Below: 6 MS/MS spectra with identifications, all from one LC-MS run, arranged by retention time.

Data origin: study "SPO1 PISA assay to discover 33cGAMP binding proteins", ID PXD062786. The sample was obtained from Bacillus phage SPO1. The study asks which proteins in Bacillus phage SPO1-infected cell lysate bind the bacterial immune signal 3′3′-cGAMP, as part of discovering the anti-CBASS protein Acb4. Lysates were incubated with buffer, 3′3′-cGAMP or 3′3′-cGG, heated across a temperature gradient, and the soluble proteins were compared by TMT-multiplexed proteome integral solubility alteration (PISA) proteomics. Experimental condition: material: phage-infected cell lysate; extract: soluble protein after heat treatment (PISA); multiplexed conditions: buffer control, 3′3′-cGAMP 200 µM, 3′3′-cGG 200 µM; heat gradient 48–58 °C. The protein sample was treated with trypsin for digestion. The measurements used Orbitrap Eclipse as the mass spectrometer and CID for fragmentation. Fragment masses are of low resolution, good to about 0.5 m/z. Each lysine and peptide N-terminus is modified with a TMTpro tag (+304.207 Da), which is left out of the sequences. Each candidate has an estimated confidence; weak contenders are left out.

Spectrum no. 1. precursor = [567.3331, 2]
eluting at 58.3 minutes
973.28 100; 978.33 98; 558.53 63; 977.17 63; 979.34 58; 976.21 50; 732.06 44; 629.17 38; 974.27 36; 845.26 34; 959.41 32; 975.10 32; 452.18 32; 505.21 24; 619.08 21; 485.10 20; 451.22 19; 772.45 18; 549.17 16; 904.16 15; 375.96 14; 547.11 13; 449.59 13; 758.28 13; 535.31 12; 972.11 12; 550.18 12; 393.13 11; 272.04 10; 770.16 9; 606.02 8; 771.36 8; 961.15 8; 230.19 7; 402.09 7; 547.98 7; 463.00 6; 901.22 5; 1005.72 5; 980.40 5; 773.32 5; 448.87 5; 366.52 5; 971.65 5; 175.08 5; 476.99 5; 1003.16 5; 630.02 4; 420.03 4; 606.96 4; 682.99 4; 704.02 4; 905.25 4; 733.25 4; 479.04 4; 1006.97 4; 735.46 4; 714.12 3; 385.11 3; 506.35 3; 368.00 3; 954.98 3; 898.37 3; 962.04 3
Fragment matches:
ion	m/z
y1+	175.08
y3+	402.09
y5+	629.17
y6+	758.28
b1+	375.96
b2+	505.21
b3+	619.08
b4+	732.06
b5+	845.26
b6+	959.41
y2-NH3+	272.04
y3-NH3+	385.11
b4-H2O+	714.12
a2+	476.99
precursor-H2O++	558.53
b2+ iso1	506.35
y5+ iso1	630.02
b4+ iso1	733.25
Rank 1: AENILNR
Match confidence: 98%
Modifications: only the fixed ones | Calculated mass: 1132.6525 Da | Precursor error: -0.8 ppm | Bond coverage: 6 of 6 | Order not shown by the fragments: none

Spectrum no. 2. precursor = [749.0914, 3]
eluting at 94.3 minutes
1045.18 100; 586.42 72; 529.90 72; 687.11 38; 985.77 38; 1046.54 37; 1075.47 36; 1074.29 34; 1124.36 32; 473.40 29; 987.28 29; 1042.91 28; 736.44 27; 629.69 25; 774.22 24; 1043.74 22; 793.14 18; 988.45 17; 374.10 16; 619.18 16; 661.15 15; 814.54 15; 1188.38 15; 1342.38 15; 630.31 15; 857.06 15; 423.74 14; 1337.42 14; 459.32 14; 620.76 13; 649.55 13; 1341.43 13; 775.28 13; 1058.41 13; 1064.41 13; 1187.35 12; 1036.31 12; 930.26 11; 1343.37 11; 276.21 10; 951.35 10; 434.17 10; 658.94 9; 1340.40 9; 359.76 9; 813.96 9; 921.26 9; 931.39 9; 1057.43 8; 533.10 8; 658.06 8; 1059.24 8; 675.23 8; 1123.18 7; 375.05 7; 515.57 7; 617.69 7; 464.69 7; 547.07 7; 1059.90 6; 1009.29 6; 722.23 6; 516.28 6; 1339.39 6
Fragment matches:
ion	m/z
y2+	276.21
y4+	533.10
y5+	661.15
y6+	774.22
y8+	930.26
y9+	987.28
y10+	1074.29
y11+	1187.35
b3++	359.76
b4++	423.74
b5++	473.40
b6+	1058.41
b6++	529.90
b7++	586.42
b8++	629.69
b9++	658.06
b10++	687.11
b11++	736.44
b12++	793.14
b13++	857.06
b14++	921.26
b15++	985.77
b16++	1036.31
b8-H2O++	620.76
y6+ iso1	775.28
y9+ iso1	988.45
b6+ iso1	1059.24
Rank 1: RQEQVLLSGGVIQQETR
Match confidence: 99%
Modifications: only the fixed ones | Calculated mass: 2244.2511 Da | Precursor error: +0.6 ppm | Bond coverage: 14 of 16 | Order not shown by the fragments: R1-E3

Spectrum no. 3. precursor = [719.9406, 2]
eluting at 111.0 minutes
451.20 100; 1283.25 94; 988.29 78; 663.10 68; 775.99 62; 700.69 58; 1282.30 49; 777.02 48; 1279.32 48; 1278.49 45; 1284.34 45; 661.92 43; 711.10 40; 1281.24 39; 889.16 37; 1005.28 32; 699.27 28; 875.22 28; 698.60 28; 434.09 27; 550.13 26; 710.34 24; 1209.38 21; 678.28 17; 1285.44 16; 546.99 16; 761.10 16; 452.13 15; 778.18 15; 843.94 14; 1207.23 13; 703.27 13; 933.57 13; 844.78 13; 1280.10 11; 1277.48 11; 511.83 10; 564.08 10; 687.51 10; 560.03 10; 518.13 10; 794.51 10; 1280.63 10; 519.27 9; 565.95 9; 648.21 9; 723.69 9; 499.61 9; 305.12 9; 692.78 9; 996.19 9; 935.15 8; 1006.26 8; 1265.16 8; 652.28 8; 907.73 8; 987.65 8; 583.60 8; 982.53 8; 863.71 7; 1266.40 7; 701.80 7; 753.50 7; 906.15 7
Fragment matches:
ion	m/z
y1+	451.20
y2+	564.08
y3+	678.28
y6+	1005.28
b1+	434.09
b2+	546.99
b3+	661.92
b4+	761.10
b5+	875.22
b6+	988.29
precursor-H2O++	711.10
y1+ iso1	452.13
y6+ iso1	1006.26
Rank 1: ELDVNIK
Match confidence: 98%
Modifications: only the fixed ones | Calculated mass: 1437.8688 Da | Precursor error: -1.5 ppm | Bond coverage: 6 of 6 | Order not shown by the fragments: none

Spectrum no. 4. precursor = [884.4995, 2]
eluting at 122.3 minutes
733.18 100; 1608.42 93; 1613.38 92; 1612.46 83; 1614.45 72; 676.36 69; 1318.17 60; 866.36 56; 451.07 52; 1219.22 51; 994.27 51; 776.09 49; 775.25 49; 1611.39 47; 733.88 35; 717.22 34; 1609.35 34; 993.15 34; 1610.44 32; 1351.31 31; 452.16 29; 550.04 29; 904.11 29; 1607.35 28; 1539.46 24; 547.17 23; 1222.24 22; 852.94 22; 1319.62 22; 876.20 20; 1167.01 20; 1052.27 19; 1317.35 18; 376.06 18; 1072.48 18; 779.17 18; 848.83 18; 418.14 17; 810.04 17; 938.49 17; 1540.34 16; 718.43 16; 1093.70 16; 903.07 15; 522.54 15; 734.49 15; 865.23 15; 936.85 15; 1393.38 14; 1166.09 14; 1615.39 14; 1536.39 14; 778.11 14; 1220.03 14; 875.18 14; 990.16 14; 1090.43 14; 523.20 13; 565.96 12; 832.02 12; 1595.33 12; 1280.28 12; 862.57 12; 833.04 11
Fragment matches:
ion	m/z
y1+	451.07
y2+	565.96
y5+	938.49
b1+	376.06
b4+	717.22
b9+	1317.35
precursor-H2O++	875.18
Rank 1: ALIDIENEDK
Match confidence: 90%
Modifications: only the fixed ones | Calculated mass: 1766.9911 Da | Precursor error: -3.8 ppm | Bond coverage: 5 of 9 | Order not shown by the fragments: L2-D4, E6-E8

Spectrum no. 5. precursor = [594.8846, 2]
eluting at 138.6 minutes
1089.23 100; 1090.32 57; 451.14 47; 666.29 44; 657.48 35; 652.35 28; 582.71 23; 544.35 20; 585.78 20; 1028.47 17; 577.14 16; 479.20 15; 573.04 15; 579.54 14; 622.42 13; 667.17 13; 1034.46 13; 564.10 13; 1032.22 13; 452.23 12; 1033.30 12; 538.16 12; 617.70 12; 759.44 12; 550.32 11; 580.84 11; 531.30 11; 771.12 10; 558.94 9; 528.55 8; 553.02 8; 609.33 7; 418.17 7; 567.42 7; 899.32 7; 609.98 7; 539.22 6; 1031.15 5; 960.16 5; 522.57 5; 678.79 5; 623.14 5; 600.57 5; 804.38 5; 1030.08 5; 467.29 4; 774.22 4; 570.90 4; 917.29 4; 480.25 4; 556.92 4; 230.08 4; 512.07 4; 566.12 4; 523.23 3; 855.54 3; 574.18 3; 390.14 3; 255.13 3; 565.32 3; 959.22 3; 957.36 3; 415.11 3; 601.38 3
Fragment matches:
ion	m/z
b1+	418.17
b2+	531.30
b5+	804.38
y2-NH3+	255.13
b3-H2O+	600.57
precursor-H2O++	585.78
Rank 1: LISVSLPR
Match confidence: 90%
Modifications: only the fixed ones | Calculated mass: 1187.7562 Da | Precursor error: -1.3 ppm | Bond coverage: 3 of 7 | Order not shown by the fragments: S3-S5, L6-R8

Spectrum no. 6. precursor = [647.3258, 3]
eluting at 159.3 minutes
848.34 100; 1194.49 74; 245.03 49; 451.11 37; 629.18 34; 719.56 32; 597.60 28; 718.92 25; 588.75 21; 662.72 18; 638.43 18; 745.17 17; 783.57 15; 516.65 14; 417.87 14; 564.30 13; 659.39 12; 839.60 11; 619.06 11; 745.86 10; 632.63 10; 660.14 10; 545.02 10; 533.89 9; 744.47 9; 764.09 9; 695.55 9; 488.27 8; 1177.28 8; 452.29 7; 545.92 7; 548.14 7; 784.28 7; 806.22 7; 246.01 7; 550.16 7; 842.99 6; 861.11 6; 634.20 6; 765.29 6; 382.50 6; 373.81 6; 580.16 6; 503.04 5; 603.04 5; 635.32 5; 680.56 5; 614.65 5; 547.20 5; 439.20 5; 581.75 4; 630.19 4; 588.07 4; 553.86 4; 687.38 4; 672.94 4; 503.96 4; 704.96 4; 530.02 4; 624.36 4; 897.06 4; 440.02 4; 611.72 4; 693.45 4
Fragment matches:
ion	m/z
y2+	245.03
y4+	503.04
b3+	659.39
b9++	662.72
b10++	719.56
b12++	848.34
b13++	897.06
b12-H2O++	839.60
Rank 1: IQIFAM(+15.99)DQGIEEPE
Match confidence: 90%
Modifications: oxidation on M6 | Calculated mass: 1938.9569 Da | Precursor error: -0.7 ppm | Bond coverage: 5 of 13 | Order not shown by the fragments: I1-I3, F4-G9